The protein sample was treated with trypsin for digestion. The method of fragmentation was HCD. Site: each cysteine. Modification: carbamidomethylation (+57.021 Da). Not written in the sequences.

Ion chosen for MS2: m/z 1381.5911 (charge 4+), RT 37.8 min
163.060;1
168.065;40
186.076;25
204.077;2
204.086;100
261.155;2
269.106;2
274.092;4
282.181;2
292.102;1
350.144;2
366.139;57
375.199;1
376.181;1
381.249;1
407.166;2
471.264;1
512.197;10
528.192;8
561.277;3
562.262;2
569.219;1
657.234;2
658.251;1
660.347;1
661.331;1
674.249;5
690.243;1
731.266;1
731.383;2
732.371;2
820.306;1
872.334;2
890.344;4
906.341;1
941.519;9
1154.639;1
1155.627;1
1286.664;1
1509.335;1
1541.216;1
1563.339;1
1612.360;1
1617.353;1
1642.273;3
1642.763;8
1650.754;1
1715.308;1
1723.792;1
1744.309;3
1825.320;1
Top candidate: no confident match
Measured neutral mass: 5522.335 Da